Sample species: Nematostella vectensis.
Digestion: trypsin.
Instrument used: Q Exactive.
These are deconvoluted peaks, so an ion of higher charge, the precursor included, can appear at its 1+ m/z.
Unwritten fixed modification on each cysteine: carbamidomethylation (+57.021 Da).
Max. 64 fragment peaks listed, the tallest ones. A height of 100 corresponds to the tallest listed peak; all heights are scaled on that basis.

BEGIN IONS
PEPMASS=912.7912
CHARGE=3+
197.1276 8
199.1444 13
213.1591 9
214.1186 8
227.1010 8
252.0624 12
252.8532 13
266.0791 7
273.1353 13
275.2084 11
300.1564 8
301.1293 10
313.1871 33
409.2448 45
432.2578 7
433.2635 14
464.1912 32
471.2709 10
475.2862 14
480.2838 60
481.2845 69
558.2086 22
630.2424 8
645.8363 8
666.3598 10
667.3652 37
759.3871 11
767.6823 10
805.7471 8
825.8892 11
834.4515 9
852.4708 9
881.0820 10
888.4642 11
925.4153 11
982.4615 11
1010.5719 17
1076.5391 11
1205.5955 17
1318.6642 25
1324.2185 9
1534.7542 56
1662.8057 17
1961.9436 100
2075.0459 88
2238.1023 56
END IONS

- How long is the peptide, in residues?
  Residues: 23.

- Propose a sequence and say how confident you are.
  VVNWYLGEIQSEIETEEELAEKK
Est. probability: 0.99

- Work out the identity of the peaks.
  199.1444 b(2) | 214.1186 internal VN | 273.1353 internal NW-CO | 275.2084 y(2) | 300.1564 internal LGE | 301.1293 internal NW | 313.1871 b(3) | 464.1912 internal NWY | 475.2862 y(4) | 888.4642 y(15) 2+ | 1076.5391 y(9) | 1205.5955 y(10) | 1318.6642 y(11) | 1534.7542 y(13) | 1662.8057 y(14) | 1961.9436 y(17) | 2075.0459 y(18) | 2238.1023 y(19)

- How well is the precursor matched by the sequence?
  Error -0.9 ppm vs. calculated m/z 912.7920.

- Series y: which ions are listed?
  y2, y4, y9, y10, y11, y13, y14, y15, y17, y18 and y19.